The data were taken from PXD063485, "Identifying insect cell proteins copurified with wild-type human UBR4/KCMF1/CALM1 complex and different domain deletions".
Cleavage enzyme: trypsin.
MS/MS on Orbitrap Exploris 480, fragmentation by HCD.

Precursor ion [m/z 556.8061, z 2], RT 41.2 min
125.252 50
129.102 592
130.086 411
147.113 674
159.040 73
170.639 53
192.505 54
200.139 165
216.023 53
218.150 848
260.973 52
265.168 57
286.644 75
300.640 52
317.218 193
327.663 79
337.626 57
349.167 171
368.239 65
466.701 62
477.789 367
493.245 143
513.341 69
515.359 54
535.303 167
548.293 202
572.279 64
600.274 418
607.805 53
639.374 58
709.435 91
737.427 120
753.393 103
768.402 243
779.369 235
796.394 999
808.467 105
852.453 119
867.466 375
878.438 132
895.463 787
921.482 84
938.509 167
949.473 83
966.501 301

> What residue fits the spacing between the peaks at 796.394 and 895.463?
Taking the difference yields 99.069, in agreement with valine (V), residue mass 99.068.

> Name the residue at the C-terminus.
Lysine, written K.

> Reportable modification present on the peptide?
Yes. What should be reported: carbamylation on the N-terminus.

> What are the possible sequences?
[+43.0058]-DGERVPVVAK (0.90)

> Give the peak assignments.
y1 (147.113), y2 (218.150), y3 (317.218), y5 (513.341), y9 2+ (477.789), b1 (159.040), b5 (600.274), b5 2+ (300.640), b6 2+ (349.167), b7 (796.394), b8 (895.463), b9 (966.501), y1-H2O (129.102), y1-NH3 (130.086), y2-H2O (200.139), b7-NH3 (779.369), b8-NH3 (878.438), b9-NH3 (949.473), a5 (572.279), a7 (768.402), a8 (867.466), a9 (938.509), parent-NH3 2+ (548.293)

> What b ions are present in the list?
b1, b5, b6, b7, b8 and b9.

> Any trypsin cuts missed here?
The count is 1, after R4.